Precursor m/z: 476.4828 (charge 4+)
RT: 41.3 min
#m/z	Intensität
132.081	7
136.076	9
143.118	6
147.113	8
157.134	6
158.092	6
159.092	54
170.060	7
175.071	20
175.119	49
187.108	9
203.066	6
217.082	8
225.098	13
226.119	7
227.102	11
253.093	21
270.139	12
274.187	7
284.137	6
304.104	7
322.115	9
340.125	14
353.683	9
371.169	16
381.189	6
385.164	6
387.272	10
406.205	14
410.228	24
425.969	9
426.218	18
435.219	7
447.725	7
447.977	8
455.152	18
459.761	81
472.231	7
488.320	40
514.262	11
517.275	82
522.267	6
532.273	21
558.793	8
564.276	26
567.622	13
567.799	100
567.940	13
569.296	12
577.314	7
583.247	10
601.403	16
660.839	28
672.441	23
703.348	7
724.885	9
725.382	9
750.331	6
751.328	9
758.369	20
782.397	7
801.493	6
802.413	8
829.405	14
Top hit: DSHDKWTDVVRPYER
ID confidence: confident, 99%
PTMs: none
Matched intensity: 67%
Bond coverage: 11 of 14
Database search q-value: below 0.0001
Protein's organism: Myxococcus xanthus
Neutral mass: 1901.902 Da
Stretches of unproven order: V10-R11, P12-E14
Labelled peaks:
* 567.799 = y(9)++
* 517.275 = y(8)++
* 459.761 = y(7)++
* 159.092 = immonium W
* 175.119 = y(1)
* 660.839 = y(10)++
* 564.276 = y(4)
* 410.228 = y(6)++
* 253.093 = internal HD
* 175.071 = a(2)
* 455.152 = b(4)
* 426.218 = y(13)++++ 13C
* 340.125 = b(3)
* 567.622 = y(13)+++
* 225.098 = internal SH
* 583.247 = b(5)
* 136.076 = immonium Y
* 425.969 = y(13)++++
* 725.382 = y(11)++ 13C
* 322.115 = b(3)-H2O
* 724.885 = y(11)++
* 558.793 = y(9)-H2O++
* 217.082 = internal TD
* 447.977 = y(14)++++ 13C
* 802.413 = y(6)-NH3
* 782.397 = y(12)++
* 703.348 = y(5)-NH3
* 472.231 = parent-NH3++++
* 447.725 = y(14)++++
* 385.164 = b(6)++
* 158.092 = y(1)-NH3
* 203.066 = b(2)
* 381.189 = internal HDK
Apparently also in the isolation window: KGASTSPEALTLVR (3+), giving y(2) 274.187, y(3) 387.272, y(4) 488.320, b(6) 532.273, y(5) 601.403, y(6) 672.441, b(8) 758.369, b(9) 829.405

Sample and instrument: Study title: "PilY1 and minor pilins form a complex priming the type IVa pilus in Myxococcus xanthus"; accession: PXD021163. The origin of the sample is Myxococcus xanthus DK 1622. Recorded for this sample: strain: DK1622 derivative. Cleavage enzyme: trypsin. Instrument for these spectra: Q Exactive.